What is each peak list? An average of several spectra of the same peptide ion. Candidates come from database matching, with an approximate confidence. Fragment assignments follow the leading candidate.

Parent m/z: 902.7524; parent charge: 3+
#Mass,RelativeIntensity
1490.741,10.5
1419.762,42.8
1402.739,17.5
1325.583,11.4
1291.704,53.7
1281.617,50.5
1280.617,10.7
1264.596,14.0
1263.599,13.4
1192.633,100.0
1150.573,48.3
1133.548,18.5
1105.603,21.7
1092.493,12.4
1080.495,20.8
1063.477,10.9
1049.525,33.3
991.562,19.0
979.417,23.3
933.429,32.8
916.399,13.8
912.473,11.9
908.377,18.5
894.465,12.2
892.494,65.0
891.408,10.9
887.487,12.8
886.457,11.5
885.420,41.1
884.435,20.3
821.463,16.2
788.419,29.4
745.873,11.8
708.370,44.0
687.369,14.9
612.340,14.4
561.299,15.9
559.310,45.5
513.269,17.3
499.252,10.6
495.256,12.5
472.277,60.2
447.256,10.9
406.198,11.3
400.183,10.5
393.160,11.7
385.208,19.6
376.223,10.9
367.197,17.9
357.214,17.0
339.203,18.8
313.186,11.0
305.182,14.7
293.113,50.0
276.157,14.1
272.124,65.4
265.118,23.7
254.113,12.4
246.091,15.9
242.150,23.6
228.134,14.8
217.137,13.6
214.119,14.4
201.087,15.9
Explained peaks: [(276.157, "y2"), (472.277, "y4"), (559.310, "y5"), (687.369, "y6"), (788.419, "y7"), (1049.525, "y9"), (1150.573, "y10"), (1281.617, "y11"), (293.113, "b2"), (406.198, "b3"), (933.429, "b8"), (1080.495, "b9"), (357.214, "y3-H2O"), (1133.548, "y10-NH3"), (1263.599, "y11-H2O"), (1264.596, "y11-NH3"), (916.399, "b8-NH3"), (1063.477, "b9-NH3"), (265.118, "a2"), (228.134, "internal-NI"), (242.150, "internal-LQ"), (400.183, "internal-GDNI")]
Best hit: YELQGDNIFMN[+0.9840]VMTFNTQSPVEK (strong)
Elemental formula: C119H180N28O40S2 | Monoisotopic mass: 2705.2353 Da | Matched intensity: 38% | Bonds covered: 12 of 22

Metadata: Sample species: Escherichia coli. Fragment ions were generated by HCD.